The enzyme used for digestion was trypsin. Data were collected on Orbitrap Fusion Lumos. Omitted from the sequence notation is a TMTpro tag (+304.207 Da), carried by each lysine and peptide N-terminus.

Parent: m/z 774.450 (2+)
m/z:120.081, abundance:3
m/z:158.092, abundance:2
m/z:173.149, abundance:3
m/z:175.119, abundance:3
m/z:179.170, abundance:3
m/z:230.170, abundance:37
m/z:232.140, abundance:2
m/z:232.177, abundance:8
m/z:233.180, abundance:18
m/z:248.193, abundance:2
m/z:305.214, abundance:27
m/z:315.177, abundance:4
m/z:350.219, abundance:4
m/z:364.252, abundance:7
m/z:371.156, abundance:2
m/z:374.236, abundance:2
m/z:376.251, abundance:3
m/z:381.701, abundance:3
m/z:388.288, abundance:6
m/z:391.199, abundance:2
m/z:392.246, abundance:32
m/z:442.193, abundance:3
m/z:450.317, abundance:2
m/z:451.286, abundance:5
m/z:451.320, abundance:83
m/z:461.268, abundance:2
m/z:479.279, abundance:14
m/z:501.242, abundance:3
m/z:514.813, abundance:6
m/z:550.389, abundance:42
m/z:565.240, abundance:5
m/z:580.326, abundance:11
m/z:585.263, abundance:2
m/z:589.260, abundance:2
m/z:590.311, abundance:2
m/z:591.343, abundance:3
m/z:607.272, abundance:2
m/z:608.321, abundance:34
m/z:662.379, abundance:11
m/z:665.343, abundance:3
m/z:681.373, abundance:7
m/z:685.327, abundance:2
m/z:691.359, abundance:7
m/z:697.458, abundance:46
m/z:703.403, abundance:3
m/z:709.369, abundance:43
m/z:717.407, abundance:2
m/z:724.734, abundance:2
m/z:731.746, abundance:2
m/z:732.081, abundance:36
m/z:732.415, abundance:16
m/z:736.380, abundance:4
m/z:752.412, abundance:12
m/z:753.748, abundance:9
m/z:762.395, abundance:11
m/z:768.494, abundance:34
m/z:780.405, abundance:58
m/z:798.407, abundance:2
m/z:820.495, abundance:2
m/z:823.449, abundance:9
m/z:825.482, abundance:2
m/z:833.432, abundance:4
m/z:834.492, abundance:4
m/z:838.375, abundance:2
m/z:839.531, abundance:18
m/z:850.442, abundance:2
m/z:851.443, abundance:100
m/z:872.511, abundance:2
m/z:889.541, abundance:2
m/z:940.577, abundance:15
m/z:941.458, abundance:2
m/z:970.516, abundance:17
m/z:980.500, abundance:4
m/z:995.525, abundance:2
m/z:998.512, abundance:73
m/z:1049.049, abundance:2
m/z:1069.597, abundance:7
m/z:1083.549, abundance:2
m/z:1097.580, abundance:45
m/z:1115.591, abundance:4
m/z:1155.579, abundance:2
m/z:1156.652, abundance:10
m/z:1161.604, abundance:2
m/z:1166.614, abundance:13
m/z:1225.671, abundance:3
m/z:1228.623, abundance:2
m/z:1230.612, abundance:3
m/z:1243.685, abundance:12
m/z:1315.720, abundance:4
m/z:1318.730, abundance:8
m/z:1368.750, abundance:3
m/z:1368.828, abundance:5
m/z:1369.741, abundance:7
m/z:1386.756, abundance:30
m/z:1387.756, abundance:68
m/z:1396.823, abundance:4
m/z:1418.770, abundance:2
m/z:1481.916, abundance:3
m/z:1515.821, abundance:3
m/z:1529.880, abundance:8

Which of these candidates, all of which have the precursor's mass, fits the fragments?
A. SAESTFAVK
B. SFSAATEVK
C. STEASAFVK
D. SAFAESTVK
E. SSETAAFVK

E, SSETAAFVK. Matches among the b and y ions: 8 for A, 6 for B, 10 for C, 6 for D and 15 for E.

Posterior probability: 99%
Interpreted peaks:
120.081,Imm-F
305.214,whole tag
364.252,a1
391.199,internal TAAF
392.246,b1
451.286,a2
451.320,y1
461.268,b2-H2O
479.279,b2
550.389,y2
580.326,a3
590.311,b3-H2O
608.321,b3
681.373,a4
691.359,b4-H2O
697.458,y3
709.369,b4
752.412,a5
762.395,b5-H2O
768.494,y4
780.405,b5
823.449,a6
833.432,b6-H2O
839.531,y5
851.443,b6
940.577,y6
970.516,a7
980.500,b7-H2O
998.512,b7
1097.580,b8
1156.652,y8